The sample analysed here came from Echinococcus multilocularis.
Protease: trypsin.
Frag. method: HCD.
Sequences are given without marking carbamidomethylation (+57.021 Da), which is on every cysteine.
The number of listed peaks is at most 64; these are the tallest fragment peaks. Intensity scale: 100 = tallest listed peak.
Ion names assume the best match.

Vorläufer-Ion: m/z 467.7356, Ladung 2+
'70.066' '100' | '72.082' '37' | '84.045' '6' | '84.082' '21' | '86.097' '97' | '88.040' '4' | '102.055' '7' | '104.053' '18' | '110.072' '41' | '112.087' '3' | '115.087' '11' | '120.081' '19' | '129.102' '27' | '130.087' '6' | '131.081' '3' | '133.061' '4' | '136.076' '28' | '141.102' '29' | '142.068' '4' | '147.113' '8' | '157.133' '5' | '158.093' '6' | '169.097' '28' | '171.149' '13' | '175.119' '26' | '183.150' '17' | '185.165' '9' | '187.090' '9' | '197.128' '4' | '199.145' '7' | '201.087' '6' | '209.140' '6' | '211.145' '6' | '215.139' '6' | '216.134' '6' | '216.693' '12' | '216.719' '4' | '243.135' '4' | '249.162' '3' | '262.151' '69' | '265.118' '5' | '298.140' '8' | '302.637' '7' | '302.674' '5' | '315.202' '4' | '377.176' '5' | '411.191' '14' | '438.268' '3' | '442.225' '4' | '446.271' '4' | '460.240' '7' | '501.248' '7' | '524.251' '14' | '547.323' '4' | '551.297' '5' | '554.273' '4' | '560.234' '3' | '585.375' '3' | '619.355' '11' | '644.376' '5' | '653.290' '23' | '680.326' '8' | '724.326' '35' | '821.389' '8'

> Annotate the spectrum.
175.119: y1
262.151: y2
377.176: y3
524.251: y4
653.290: y5
724.326: y6
821.389: y7
411.191: y7++
211.145: b2
158.093: y1-NH3
183.150: a2
141.102: internal PA-CO
169.097: internal PA
201.087: internal AE
298.140: internal PAE
560.234: internal PAEFD
70.066: P immonium
84.045: E-H2O immonium
86.097: L/I immonium
88.040: D immonium
102.055: E immonium
112.087: R-NH3 immonium
120.081: F immonium

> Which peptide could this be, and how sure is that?
LPAEFDSR
Confidence: confident, 99%

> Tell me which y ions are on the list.
y1, y2, y3, y4, y5, y6 and y7.

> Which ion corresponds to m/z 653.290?
m/z 653.290 corresponds to y5, i.e. the last 5 residues (EFDSR), charge 1+.

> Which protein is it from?
26s protease regulatory subunit 6a (EmuJ_001190500, A0A068XYP6), residues 151 to 158.

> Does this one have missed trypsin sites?
There are none.